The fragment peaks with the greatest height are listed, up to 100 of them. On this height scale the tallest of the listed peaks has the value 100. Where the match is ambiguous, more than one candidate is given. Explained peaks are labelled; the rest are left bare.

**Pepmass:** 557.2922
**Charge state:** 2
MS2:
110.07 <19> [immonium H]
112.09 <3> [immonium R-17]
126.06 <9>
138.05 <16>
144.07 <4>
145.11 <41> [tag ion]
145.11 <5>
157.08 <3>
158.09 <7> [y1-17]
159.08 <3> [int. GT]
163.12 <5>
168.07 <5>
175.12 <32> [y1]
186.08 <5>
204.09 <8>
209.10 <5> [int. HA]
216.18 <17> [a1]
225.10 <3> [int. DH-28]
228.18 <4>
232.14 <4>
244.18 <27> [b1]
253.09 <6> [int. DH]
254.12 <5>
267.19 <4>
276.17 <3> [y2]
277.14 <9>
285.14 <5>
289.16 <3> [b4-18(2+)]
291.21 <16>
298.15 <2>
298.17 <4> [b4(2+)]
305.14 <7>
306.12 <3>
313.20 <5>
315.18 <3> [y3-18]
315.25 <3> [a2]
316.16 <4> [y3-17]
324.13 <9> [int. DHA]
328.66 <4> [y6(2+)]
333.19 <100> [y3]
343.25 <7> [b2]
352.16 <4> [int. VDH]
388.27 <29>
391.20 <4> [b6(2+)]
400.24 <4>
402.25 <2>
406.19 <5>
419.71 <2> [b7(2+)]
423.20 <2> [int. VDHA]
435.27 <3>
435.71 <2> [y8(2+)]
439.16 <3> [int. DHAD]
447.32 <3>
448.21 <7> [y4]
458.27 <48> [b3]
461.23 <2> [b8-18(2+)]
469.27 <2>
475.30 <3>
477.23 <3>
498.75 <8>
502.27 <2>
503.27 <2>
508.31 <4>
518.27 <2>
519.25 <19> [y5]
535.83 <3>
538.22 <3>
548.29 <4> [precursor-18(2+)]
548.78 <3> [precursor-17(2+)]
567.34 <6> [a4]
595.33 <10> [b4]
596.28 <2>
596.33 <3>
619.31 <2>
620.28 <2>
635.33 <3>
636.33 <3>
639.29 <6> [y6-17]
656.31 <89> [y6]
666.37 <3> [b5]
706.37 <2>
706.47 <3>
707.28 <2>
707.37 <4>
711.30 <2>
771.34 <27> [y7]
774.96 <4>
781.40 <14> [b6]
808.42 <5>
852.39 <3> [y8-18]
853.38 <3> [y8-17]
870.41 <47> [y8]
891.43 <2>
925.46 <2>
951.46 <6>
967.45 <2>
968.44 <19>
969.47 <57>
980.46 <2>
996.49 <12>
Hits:
1) (itraq4)-VVDHADGTR, probability 0.99
Calculated monoisotopic mass: 1112.5696 Da; Cleavages seen: 8 of 8; Protein: Sperm-associated antigen 17 (Spag17, Q5S003); Protein positions: 1467-1475; Observed mass: 1112.570 Da

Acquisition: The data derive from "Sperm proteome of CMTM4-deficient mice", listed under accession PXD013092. The sample originates from Mus musculus. Sample details: material: sperm; itraq mix: Cmtm4 knockout and wild type. The protein sample was treated with trypsin for digestion. Note that the instrument was Q Exactive.